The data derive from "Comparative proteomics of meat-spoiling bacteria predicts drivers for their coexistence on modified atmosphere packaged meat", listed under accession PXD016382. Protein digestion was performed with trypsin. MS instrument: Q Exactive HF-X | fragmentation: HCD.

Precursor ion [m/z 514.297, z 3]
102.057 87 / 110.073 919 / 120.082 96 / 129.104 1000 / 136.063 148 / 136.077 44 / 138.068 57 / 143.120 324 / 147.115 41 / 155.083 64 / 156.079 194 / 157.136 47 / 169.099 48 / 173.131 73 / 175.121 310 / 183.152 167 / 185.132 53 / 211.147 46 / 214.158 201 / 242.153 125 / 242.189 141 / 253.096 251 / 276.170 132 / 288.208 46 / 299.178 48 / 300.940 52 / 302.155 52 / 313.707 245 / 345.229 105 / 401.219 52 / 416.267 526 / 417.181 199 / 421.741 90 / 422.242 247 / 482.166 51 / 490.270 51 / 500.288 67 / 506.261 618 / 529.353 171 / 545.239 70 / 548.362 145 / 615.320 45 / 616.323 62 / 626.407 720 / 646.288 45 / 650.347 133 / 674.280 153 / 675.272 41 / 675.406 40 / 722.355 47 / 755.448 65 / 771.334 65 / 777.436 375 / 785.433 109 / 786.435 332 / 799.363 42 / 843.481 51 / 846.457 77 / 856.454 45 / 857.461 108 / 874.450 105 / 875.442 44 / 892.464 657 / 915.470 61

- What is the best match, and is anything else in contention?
  IKPGFDQEPIAAVR
Conf.: 0.99

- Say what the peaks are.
  175.121 (y1); 345.229 (y3); 416.267 (y4); 529.353 (y5); 626.407 (y6); 313.707 (y6²⁺); 755.448 (y7); 650.347 (y12²⁺); 242.189 (b2); 915.470 (b8); 242.153 (int. AAV); 302.155 (int. PGF); 417.181 (int. PGFD); 545.239 (int. PGFDQ); 102.057 (immonium E); 120.082 (immonium F)

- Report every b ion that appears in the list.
  b2 and b8.

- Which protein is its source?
  o-succinylbenzoate synthase (menC, A0AAW9K318, Carnobacterium maltaromaticum), residues 165 to 178.

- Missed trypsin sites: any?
  There are none.

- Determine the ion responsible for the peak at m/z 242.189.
  Assignment for m/z 242.189: b2, i.e. the first 2 residues (IK), charge 1+.